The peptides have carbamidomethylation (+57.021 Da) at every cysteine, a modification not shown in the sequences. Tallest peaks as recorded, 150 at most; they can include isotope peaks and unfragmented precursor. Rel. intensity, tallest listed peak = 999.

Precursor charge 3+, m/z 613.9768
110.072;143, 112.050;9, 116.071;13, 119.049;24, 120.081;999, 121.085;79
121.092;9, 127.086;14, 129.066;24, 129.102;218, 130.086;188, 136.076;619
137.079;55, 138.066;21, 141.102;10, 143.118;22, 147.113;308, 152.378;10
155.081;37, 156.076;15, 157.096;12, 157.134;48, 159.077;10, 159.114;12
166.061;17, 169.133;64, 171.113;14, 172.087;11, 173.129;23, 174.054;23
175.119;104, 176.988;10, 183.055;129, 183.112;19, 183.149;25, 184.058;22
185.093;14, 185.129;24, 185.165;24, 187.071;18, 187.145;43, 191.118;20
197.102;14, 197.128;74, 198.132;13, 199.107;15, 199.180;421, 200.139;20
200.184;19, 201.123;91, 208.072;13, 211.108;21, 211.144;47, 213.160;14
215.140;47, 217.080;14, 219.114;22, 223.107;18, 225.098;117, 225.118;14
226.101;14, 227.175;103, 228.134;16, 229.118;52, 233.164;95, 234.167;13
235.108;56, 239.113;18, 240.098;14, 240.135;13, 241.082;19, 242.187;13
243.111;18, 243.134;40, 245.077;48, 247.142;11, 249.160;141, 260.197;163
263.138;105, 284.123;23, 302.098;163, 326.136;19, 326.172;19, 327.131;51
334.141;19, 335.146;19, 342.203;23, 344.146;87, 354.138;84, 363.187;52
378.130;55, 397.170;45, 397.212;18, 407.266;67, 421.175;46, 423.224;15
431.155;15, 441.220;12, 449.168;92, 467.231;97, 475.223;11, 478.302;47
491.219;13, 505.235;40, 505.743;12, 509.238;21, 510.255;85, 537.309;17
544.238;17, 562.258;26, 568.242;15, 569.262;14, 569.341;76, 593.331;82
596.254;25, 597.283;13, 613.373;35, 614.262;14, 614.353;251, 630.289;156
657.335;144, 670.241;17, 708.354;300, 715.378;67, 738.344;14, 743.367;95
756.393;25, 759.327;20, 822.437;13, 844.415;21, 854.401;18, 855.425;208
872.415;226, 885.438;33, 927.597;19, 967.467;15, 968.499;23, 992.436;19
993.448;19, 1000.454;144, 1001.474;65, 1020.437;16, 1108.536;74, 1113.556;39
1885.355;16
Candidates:
1. YLSHELELFDDAFLK: 0.99
Elemental formula: C87H126N18O26
Calculated mass: 1838.9091 Da
Intensity explained: 57%
Bonds covered: 10 of 14
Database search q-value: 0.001
Neutral mass: 1838.909 Da
Peptide ends: one end was not made by the enzyme
Order not fixed by the main ion series: Y1-E5
What each peak is:
ion	m/z
y(1)+ +K	147.11
y(2)+ +L	260.20
y(3)+ +F	407.27
y(4)+ +A	478.30
y(5)+ +D	593.33
y(6)+ +D	708.35
y(7)+ +F	855.43
y(8)+ +L	968.50
b(5)+	630.29
b(6)+ +L	743.37
b(7)+ +E	872.42
y(1)-H2O+	129.10
y(1)-NH3+	130.09
y(2)-H2O+	242.19
b(6)-H2O++	363.19
b(7)-H2O+	854.40
a(2)+	249.16
a(6)+	715.38
a(7)+	844.42
internal DA-CO	159.08
internal LS-CO	173.13
internal LS-H2O	183.11
internal DA	187.07
internal AF-CO	191.12
internal SH-CO	197.10
internal LS	201.12
internal EL-CO	215.14
internal AF	219.11
internal SH	225.10
internal EL	243.13
internal DDA	302.10
internal DAF	334.14
internal SHE	354.14
internal FDD	378.13
internal FDDA	449.17
internal HELE	509.24
imm H	110.07
imm F	120.08
imm Y	136.08
imm F iso1	121.09
imm Y iso1	137.08
internal SH iso1	226.10

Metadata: Species listed for the study: Spodoptera frugiperda and Trichoplusia ni. Sample details: strain: Sf21; material: cells; extract: tryptic peptides, high pH reversed-phase prefractionated; method: MaxQuant Andromeda peak list, HCD FTMS. The protease here was trypsin. The software merged each recognised isotope cluster into one peak at charge 1.